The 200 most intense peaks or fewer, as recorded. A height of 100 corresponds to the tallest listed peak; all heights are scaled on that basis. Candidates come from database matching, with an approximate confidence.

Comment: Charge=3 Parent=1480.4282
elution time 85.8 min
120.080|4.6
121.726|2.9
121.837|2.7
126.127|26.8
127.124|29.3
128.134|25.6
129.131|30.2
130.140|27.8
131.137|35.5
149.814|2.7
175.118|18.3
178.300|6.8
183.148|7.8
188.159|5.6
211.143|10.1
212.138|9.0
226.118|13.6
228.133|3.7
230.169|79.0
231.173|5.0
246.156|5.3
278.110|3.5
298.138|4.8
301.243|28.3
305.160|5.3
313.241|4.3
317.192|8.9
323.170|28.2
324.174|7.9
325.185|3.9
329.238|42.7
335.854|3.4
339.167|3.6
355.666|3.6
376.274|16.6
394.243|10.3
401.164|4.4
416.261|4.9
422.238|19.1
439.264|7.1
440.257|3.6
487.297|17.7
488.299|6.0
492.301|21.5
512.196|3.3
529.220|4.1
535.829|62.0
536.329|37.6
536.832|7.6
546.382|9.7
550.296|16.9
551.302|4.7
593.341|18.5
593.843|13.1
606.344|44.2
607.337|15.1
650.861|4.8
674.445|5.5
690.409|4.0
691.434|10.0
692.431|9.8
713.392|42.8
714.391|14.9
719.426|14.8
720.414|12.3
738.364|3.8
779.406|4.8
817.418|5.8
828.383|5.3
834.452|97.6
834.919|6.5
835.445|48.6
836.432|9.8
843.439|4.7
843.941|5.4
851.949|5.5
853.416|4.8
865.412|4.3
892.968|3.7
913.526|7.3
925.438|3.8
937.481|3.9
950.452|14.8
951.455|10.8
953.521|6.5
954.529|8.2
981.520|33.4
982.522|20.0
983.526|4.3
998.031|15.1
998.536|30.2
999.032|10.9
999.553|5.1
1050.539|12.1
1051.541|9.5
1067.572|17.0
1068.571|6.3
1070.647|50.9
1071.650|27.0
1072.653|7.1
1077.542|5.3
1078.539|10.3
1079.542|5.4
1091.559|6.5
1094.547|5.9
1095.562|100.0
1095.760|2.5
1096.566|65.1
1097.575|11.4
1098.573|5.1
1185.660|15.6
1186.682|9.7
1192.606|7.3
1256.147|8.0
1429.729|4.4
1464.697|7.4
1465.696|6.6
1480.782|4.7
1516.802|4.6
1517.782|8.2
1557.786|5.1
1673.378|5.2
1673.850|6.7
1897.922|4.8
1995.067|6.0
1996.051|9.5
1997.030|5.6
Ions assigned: 175.12 = y1; 246.16 = y2; 317.19 = y3; 416.26 = y4; 487.30 = y5; 713.39 = y7; 1070.65 = y8; 535.83 = y8^2+; 593.34 = y9^2+; 650.86 = y10^2+; 779.41 = y12^2+; 843.44 = y13^2+; 892.97 = y14^2+; 1995.07 = y16; 998.03 = y16^2+; 329.24 = b1; 492.30 = b2; 606.34 = b3; 719.43 = b4; 834.45 = b5; 981.52 = b6; 1095.56 = b7; 1192.61 = b8; 1516.80 = b11; 834.92 = y13-NH3^2+; 1078.54 = b7-NH3; 301.24 = a1; 691.43 = a4; 953.52 = a6; 1067.57 = a7; 183.15 = internal-PL-CO; 211.14 = internal-PL; 226.12 = internal-PQ; 228.13 = internal-NL; 278.11 = internal-YN; 298.14 = internal-PEA; 323.17 = internal-PPQ; 325.19 = internal-PQV; 401.16 = internal-GIDD; 422.24 = internal-PPQV; 550.30 = internal-PPQVQ; 120.08 = immonium F; 230.17 = cleaved tag; 126.13 = reporter ion; 127.12 = reporter ion; 128.13 = reporter ion; 129.13 = reporter ion; 130.14 = reporter ion; 131.14 = reporter ion; 231.17 = cleaved tag iso1; 324.17 = internal-PPQ iso1; 488.30 = y5 iso1; 536.33 = y8^2+ iso1; 536.83 = y8^2+ iso2; 551.30 = internal-PPQVQ iso1; 593.84 = y9^2+ iso1; 714.39 = y7 iso1; 843.94 = y13^2+ iso1; 982.52 = b6 iso1; 983.53 = b6 iso2; 998.54 = y16^2+ iso1; 999.03 = y16^2+ iso2; 1068.57 = a7 iso1; 1071.65 = y8 iso1; 1072.65 = y8 iso2; 1079.54 = b7-NH3 iso1; 1096.57 = b7 iso1; 1097.58 = b7 iso2; 1098.57 = b7 iso3
Peptide candidates:
* [+229.1629]-VYNLDFNPPQVQGIDDITGEPLVQQEDDK[+229.1629]PEAVAAR (confidence 0.99)
Formula: C190[13C]8H310N48[15N]2O65 | Monoisotopic mass: 4438.2698 Da | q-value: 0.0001 | From protein: Adenylate kinase 4, mitochondrial (Ak4, Q9WUR9) | Taxon: Mus musculus | Neutral mass: 4438.263 Da

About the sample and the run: Organisms in this study: Homo sapiens and Mus musculus. Sample conditions: method: TMT isobaric labelling, high pH reversed-phase fractionation, nanoLC-MS/MS DDA; fraction: fraction 11. Proteins were subjected to digestion with trypsin. Frag. method: HCD.